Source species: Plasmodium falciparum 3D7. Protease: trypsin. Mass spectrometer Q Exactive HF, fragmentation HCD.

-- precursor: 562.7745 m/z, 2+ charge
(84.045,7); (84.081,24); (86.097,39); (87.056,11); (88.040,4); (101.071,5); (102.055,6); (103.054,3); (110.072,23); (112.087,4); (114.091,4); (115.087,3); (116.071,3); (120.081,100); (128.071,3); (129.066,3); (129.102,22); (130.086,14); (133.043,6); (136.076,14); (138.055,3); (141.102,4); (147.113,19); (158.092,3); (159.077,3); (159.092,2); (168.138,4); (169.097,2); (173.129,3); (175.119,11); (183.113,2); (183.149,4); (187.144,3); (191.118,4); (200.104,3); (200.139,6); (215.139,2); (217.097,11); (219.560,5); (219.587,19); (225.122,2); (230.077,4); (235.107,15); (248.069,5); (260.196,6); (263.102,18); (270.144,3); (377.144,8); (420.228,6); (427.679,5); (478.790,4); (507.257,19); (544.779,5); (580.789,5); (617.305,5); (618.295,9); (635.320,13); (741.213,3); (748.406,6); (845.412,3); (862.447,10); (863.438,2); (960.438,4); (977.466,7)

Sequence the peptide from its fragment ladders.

The uncharged mass of the precursor at m/z 562.7745 (2+) is 1123.534 Da.

With water plus a proton (19.018) as the starting point, the y ladder from the C-terminus reads:
y1 147.113: +128.095 = K
y2 260.196: +113.083 = L/I
y3 420.228: +160.032 = C(+57.02)
y4 507.257: +87.029 = S
y5 635.320: +128.063 = Q
y6 748.406: +113.086 = L/I
y7 862.447: +114.041 = N
y8 977.466: +115.019 = D
Delta mass, final y ion to intact peptide (MH+): 147.08 = F

b series, read from the N-terminus, beginning at a proton (1.007):
b2 263.102: +262.095 = a gap that could be D + F, or M + M
b3 377.144: +114.042 = N
b5 618.295: +241.151 = a gap that could be L/I + Q

The spectrum matches FDNLQSC[Carbamidomethyl]IK, whose calculated mass is 1123.533 Da. These steps cannot tell L from I.

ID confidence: confident
Assigned peaks:
147.11	y(1) +K
260.20	y(2) +I
420.23	y(3) +C[Carbamidomethyl]
507.26	y(4) +S
635.32	y(5) +Q
748.41	y(6) +L
862.45	y(7) +N
977.47	y(8) +D
263.10	b(2) +FD
377.14	b(3) +N
618.30	b(5) +LQ
129.10	y(1)-H2O
130.09	y(1)-NH3
617.31	y(5)-H2O
845.41	y(7)-NH3
960.44	b(8)-H2O
235.11	a(2)
230.08	internal-DN
248.07	internal-SC[Carbamidomethyl]
84.05	imm(Q-NH3)
84.08	imm(K-NH3)
86.10	imm(L/I)
87.06	imm(N)
88.04	imm(D)
101.07	imm(Q)
120.08	imm(F)
133.04	imm(C(cam))